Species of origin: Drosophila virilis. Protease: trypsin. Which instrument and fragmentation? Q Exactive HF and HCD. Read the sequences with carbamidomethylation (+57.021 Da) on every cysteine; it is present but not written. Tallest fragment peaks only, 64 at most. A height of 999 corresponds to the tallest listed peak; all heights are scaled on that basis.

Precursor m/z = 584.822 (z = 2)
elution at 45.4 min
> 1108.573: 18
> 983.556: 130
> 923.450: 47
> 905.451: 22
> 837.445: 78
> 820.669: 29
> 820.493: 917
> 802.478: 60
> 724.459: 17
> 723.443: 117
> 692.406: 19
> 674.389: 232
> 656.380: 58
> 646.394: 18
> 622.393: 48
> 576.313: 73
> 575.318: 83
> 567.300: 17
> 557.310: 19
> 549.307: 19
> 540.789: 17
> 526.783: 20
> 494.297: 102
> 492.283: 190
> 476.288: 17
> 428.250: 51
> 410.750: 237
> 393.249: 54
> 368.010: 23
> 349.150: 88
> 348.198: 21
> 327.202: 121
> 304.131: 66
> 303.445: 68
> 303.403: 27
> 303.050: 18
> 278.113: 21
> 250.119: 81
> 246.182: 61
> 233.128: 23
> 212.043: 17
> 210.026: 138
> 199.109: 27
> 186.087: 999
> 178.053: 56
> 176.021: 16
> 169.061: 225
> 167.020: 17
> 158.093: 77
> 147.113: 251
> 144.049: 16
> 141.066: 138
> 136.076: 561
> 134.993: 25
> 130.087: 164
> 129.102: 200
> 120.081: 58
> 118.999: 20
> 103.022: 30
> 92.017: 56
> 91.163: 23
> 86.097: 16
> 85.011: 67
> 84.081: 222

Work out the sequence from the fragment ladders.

A neutral mass of 1167.629 Da follows from the precursor at m/z 584.822 with charge 2+.

From a start of water plus a proton (19.018), the y ions read from the C-terminal end:
y1 147.113: +128.095 = K
y2 246.182: +99.069 = V
y3 393.249: +147.067 = F
y4 494.297: +101.048 = T
y5 622.393: +128.096 = K
y6 723.443: +101.050 = T
y7 820.493: +97.050 = P
y8 983.556: +163.063 = Y
What remains between the final y ion and the whole peptide (MH+)? 185.08 = a gap (could be A + N, or G + Q, in either order)

b series from the N-terminal end, starting value H+ (1.007):
b2 186.087: +185.080 = a gap (could be A + N, or G + Q, in either order)
b3 349.150: +163.063 = Y

These singly charged ions give only part of the sequence: [185.080]YPTKTFVK.

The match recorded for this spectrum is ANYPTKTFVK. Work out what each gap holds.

AN accounts for the 185.080 gap (calc. 185.080).
The whole peptide comes to 1167.629 Da, against 1167.629 measured.

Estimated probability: 99%
Peak annotations: 186.09 -> b2, 820.49 -> y7, 136.08 -> imm Y, 147.11 -> y1, 410.75 -> y7++, 674.39 -> internal PTKTFV, 169.06 -> b2-NH3, 84.08 -> imm K-NH3, 129.10 -> y1-H2O, 492.28 -> y8++, 130.09 -> y1-NH3, 983.56 -> y8, 327.20 -> internal PTK, 723.44 -> y6, 494.30 -> y4, 349.15 -> b3, 575.32 -> internal PTKTF, 250.12 -> internal NY-CO, 158.09 -> a2, 576.31 -> precursor-NH3++, 246.18 -> y2, 802.48 -> y7-H2O, 120.08 -> imm F, 393.25 -> y3, 428.25 -> internal PTKT, 622.39 -> y5, 199.11 -> internal PT, 905.45 -> b8-H2O, 278.11 -> internal NY, 549.31 -> y9++, 476.29 -> y4-H2O, 540.79 -> y9-NH3++